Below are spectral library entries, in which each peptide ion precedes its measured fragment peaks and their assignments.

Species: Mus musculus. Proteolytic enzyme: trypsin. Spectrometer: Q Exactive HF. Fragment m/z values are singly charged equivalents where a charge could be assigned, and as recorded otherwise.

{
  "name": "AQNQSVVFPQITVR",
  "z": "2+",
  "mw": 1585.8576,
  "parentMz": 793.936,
  "masses": [148.290,152.057,152.277,175.119,200.104,209.770,209.914,221.377,221.852,225.124,226.083,228.135,229.119,240.171,243.110,263.139,297.120,302.100,304.097,312.050,338.612,339.130,339.342,357.141,403.165,405.144,415.131,433.140,442.205,447.257,456.212,483.802,486.204,509.755,532.208,538.180,713.432,738.509,777.390,822.383,834.453,860.500,863.710,873.579,944.358,944.453,959.569,964.585,1058.638,1145.674,1158.294,1160.295,1273.732],
  "heights": [0.02,0.04,0.02,0.05,0.17,0.03,0.03,0.03,0.03,0.03,0.06,0.04,0.06,0.18,0.12,0.72,0.04,0.08,0.03,0.08,0.04,0.10,0.03,0.06,0.06,0.06,0.17,0.28,0.05,0.06,0.08,0.03,0.04,0.08,0.11,0.04,0.67,0.04,0.07,0.04,0.05,0.76,0.04,0.04,0.04,0.08,1.00,0.45,0.45,0.58,0.05,0.05,0.07],
  "ann": ["","","","y1+","b2+","","","","","","","","","","QN internal","","b3-NH3+","","","","","","","","","","","","b4+","","","","","","","","y6+","","","","","y7+","","","","","y8+","","y9+","y10+","","","y11+"]
}
ID confidence: 99%